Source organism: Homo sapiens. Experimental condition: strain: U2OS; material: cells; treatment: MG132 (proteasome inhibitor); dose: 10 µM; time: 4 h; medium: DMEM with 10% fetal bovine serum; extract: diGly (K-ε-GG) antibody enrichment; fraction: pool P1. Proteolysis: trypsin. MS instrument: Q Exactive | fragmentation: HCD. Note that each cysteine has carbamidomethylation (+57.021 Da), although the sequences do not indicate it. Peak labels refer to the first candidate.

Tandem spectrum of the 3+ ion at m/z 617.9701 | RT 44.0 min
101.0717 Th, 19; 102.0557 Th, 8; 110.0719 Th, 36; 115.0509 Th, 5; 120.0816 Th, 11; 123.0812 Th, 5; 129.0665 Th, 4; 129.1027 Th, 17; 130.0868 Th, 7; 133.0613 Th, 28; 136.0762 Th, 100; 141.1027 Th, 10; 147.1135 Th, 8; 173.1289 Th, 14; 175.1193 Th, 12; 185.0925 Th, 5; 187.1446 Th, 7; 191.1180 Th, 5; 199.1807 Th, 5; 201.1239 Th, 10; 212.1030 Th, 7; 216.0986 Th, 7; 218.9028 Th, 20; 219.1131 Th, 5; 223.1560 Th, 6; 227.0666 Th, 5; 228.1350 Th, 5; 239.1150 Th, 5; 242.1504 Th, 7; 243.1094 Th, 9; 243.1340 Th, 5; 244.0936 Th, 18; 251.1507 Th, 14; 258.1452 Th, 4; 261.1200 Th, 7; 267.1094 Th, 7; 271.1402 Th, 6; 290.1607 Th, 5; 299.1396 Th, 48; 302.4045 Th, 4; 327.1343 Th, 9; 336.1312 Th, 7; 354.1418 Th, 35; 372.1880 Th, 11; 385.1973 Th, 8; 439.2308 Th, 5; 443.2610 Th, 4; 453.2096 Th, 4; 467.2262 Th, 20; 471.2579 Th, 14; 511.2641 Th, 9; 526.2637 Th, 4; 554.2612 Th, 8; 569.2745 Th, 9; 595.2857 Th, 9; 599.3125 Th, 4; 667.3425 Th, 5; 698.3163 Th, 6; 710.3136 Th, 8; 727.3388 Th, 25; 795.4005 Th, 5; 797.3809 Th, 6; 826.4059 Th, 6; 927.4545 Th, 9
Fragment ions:
immonium Q 101.07
immonium E 102.06
immonium H 110.07
y1-H2O 115.05
y1 133.06
immonium Y 136.08
int(TV-CO) 173.13
int(TV) 201.12
int(HI-CO) 223.16
int(VQ) 228.14
int(EH-CO) 239.12
int(IQ) 242.15
y2-H2O 243.11
y2-NH3 244.09
int(HI) 251.15
y2 261.12
int(EH) 267.11
a2 299.14
b2 327.13
int(SEH-H2O) 336.13
int(SEH) 354.14
int(K(gg)E) 372.19
int(VSEH) 453.21
int(SEHI) 467.23
int(K(gg)EV) 471.26
y4 511.26
b3 569.27
int(K(gg)EVQ) 599.31
b4 698.32
y6-NH3 710.31
y6 727.34
b5 797.38
y7 826.41
y8 927.45
Proposed sequence: YYK(gg)EVQTVSEHIQN, probability 99%
Modified residues: a diglycine remnant of ubiquitin on K3
Theoretical neutral mass: 1850.8799 Da
Precursor mass error: +4.6 ppm
Share of listed intensity explained: 71%
Organism: Homo sapiens
Measured neutral mass: 1850.888 Da
Specificity: one end was not made by the enzyme
Residues the ladder does not order: S9-E10, H11-I12